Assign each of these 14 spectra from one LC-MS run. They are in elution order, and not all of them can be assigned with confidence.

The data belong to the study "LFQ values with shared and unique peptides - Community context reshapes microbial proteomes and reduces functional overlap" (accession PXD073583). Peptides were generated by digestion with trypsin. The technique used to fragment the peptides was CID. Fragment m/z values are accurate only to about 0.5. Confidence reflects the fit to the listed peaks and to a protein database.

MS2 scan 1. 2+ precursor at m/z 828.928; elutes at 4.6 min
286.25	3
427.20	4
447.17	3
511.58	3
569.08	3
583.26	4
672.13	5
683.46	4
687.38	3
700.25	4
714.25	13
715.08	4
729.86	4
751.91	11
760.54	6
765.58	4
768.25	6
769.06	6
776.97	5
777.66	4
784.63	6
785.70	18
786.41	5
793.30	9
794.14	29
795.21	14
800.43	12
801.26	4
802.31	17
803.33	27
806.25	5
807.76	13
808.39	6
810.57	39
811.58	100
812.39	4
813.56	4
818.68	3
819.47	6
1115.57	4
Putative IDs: no confident match

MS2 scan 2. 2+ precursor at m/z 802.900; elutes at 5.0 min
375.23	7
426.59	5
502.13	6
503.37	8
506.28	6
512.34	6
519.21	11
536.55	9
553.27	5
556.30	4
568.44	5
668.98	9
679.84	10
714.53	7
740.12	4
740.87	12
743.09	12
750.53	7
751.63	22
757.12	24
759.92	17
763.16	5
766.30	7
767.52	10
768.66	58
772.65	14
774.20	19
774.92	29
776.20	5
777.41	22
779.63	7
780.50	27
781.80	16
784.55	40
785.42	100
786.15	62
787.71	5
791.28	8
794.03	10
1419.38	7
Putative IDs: no reliable match

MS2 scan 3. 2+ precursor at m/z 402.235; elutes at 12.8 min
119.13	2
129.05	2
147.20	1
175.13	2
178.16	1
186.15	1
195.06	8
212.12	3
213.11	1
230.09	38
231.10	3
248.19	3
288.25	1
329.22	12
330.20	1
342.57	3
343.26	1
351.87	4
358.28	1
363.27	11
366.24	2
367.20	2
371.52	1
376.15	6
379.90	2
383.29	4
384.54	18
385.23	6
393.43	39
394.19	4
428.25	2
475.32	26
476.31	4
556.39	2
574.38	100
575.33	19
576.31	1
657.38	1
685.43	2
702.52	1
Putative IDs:
1. TQVVQTK - 95%
Fragment ions: 248.19: y2, 376.15: y3, 475.32: y4, 574.38: y5, 351.87: y6++, 230.09: b2, 329.22: b3, 428.25: b4, 657.38: b6, 212.12: b2-H2O, 393.43: parent-H2O++, 476.31: y4 M+1, 575.33: y5 M+1

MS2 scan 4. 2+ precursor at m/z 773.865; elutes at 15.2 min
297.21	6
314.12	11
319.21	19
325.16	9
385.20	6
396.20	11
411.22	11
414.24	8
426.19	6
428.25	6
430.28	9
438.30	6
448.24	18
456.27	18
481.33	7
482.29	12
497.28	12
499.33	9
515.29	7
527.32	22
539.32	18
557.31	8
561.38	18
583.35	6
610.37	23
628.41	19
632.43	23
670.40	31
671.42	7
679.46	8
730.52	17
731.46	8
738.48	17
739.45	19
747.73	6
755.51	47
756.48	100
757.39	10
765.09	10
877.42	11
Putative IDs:
1. KDDSQTTTPPAEEK - 45%
2. another sequence or form - 55%
Fragment ions: 670.40: y6, 877.42: b8, 428.25: b4-H2O, 557.31: b5-NH3, 765.09: parent-H2O++, 671.42: y6 M+1

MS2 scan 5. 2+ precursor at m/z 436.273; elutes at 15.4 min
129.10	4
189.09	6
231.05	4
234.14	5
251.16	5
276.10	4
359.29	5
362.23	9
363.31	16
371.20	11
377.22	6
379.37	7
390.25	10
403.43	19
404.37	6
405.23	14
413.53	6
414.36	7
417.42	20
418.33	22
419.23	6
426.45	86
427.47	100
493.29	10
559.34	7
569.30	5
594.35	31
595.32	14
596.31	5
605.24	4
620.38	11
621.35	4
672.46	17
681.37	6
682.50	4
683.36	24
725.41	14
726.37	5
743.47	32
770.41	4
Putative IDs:
1. KAINANLK - 80%
2. another sequence or form - 20%
Fragment ions: 559.34: y5, 672.46: y6, 743.47: y7, 725.41: b7, 129.10: y1-H2O, 594.35: b6-H2O, 427.47: parent-H2O++

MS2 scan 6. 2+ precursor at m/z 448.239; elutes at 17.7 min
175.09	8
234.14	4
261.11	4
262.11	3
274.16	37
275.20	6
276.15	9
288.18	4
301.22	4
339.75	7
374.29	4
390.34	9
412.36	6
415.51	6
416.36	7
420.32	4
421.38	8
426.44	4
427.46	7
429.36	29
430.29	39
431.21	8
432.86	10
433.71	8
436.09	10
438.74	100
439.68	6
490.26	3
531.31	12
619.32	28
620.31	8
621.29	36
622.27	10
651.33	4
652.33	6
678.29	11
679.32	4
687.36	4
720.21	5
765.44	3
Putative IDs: unidentified

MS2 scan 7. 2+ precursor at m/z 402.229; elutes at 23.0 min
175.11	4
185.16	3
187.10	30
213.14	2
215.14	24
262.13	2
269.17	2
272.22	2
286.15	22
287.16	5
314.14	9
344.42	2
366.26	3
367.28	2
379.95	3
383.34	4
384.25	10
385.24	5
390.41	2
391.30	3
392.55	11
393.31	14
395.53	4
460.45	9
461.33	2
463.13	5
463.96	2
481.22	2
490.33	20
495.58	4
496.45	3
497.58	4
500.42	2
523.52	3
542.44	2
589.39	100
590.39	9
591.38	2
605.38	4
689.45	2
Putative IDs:
1. TLVVEDK - 60%
2. another sequence or form - 40%
Fragment ions: 262.13: y2, 391.30: y3, 490.33: y4, 589.39: y5, 215.14: b2, 314.14: b3, 542.44: b5, 187.10: a2, 286.15: a3, 393.31: parent-H2O++, 590.39: y5 M+1

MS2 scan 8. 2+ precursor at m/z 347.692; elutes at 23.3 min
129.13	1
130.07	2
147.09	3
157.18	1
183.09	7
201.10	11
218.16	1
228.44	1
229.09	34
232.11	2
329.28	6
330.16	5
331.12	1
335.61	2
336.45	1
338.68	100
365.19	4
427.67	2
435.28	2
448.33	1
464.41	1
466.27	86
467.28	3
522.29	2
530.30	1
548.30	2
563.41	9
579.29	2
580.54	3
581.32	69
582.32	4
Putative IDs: no peptide assigned

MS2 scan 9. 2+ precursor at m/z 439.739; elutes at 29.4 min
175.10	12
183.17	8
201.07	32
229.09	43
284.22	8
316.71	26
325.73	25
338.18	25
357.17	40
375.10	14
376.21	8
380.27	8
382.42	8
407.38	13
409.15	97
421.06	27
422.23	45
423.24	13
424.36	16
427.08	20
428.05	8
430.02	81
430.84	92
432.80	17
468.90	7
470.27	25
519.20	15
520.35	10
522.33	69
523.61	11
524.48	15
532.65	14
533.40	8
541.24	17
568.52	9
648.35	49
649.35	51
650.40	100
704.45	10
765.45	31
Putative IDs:
1. IDQIAYR - 95%
Fragment ions: 175.10: y1, 338.18: y2, 409.15: y3, 522.33: y4, 650.40: y5, 325.73: y5++, 765.45: y6, 229.09: b2, 357.17: b3, 470.27: b4, 541.24: b5, 704.45: b6, 201.07: a2, 430.84: parent-H2O++

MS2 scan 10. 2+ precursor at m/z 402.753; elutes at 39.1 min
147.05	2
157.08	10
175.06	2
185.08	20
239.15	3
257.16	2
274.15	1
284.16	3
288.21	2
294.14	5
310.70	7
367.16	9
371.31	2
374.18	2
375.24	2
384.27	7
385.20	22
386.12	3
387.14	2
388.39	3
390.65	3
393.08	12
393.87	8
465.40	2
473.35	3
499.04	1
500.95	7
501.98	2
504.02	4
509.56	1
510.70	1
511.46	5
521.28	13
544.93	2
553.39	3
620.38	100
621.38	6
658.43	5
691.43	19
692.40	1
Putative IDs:
1. LAVQVFK - 95%
Fragment ions: 147.05: y1, 294.14: y2, 393.08: y3, 521.28: y4, 620.38: y5, 310.70: y5++, 691.43: y6, 185.08: b2, 284.16: b3, 658.43: b6, 375.24: y3-H2O, 157.08: a2, 384.27: a4, 621.38: y5 M+1, 692.40: y6 M+1

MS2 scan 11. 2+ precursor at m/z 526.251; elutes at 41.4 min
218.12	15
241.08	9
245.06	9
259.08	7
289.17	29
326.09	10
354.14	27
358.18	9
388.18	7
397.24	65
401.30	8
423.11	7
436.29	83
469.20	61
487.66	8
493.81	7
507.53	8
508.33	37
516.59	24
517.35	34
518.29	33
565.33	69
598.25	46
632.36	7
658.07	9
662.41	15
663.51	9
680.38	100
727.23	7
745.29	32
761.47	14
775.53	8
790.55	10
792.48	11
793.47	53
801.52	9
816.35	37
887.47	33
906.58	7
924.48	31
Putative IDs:
1. EELDEFAAK - 98%
Fragment ions: 218.12: y2, 289.17: y3, 436.29: y4, 565.33: y5, 680.38: y6, 793.47: y7, 397.24: y7++, 259.08: b2, 662.41: y6-H2O, 775.53: y7-H2O, 388.18: y7-H2O++, 241.08: b2-H2O, 354.14: b3-H2O, 469.20: b4-H2O, 598.25: b5-H2O, 745.29: b6-H2O, 816.35: b7-H2O, 517.35: parent-H2O++

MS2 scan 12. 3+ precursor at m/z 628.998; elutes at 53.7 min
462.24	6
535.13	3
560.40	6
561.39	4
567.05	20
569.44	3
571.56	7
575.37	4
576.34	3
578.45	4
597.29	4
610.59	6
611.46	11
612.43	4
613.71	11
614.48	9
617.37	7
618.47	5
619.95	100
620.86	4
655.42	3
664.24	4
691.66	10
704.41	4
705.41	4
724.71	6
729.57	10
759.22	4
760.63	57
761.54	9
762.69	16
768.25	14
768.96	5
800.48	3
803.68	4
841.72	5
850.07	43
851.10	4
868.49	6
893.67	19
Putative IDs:
1. VSWLQDDIKHSAKAMR - 65%
2. another sequence or form - 35%
Fragment ions: 800.48: y7, 850.07: y14++, 567.05: y14+++, 893.67: y15++, 729.57: b6, 655.42: b11++

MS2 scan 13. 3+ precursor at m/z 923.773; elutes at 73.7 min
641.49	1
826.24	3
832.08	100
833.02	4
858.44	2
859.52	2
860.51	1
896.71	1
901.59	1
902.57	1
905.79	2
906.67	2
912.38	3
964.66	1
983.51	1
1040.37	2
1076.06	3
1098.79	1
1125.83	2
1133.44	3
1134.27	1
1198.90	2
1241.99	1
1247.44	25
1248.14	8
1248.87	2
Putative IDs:
1. FEPMDANGEELYKFDNEVVGGAIPK - 90%
Fragment ions: 1133.44: y21++, 1247.44: y23++, 832.08: y23+++

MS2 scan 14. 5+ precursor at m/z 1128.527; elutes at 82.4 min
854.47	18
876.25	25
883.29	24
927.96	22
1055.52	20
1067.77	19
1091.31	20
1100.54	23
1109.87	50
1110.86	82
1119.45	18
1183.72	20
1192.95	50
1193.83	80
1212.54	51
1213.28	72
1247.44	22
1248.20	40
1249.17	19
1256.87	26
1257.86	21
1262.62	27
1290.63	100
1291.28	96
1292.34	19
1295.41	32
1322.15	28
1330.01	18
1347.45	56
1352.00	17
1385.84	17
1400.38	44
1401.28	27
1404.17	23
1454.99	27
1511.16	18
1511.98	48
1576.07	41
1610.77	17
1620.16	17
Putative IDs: no reliable match